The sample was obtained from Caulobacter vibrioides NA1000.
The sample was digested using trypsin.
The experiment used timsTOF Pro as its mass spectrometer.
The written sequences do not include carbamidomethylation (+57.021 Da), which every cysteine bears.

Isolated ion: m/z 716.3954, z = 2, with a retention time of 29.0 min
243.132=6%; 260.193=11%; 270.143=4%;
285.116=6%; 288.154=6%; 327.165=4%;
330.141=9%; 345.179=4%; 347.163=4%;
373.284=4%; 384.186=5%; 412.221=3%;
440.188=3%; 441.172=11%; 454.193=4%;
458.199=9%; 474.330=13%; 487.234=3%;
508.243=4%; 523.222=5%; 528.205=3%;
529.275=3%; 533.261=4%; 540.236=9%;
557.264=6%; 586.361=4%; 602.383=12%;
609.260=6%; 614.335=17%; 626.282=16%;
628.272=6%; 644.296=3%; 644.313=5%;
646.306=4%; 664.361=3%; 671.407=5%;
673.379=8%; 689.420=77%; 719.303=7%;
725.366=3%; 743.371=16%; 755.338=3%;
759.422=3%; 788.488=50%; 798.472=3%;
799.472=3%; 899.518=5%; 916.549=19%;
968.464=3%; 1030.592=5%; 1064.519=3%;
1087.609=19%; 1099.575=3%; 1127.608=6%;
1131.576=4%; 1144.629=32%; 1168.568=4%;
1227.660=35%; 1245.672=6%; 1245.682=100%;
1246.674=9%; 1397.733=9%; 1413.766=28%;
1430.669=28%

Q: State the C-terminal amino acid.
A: K, that is, lysine.

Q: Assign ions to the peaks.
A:
| m/z | ion |
|---|---|
| 260.193 | y2 +LK |
| 373.284 | y3 +I |
| 474.330 | y4 +T |
| 602.383 | y5 +Q |
| 689.420 | y6 +S |
| 788.488 | y7 +V |
| 916.549 | y8 +Q |
| 1030.592 | y9 +N |
| 1087.609 | y10 +G |
| 1144.629 | y11 +G |
| 1245.682 | y12 +T |
| 288.154 | b3 +SVT |
| 345.179 | b4 +G |
| 644.296 | b7 +GNQ |
| 743.371 | b8 +V |
| 671.407 | y6-H2O |
| 899.518 | y8-NH3 |
| 1127.608 | y11-NH3 |
| 1227.660 | y12-H2O |
| 614.335 | y12-H2O++ |
| 664.361 | y13-NH3++ |
| 270.143 | b3-H2O |
| 327.165 | b4-H2O |
| 384.186 | b5-H2O |
| 626.282 | b7-H2O |
| 725.366 | b8-H2O |
| 330.141 | internal-TGGN |

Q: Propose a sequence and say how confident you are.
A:
1) SVTGGNQVSQTILK (confident, 99%)

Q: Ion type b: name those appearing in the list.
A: b3, b4, b7 and b8.

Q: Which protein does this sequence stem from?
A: Zinc ribbon domain protein (CCNA_02211, A0A0H3CA43), residues 234 to 247.

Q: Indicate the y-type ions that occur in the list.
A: y2, y3, y4, y5, y6, y7, y8, y9, y10, y11 and y12.

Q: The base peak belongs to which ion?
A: The peak at m/z 1245.682 is assigned to y12, which represents the last 12 residues (TGGNQVSQTILK), charge 1+.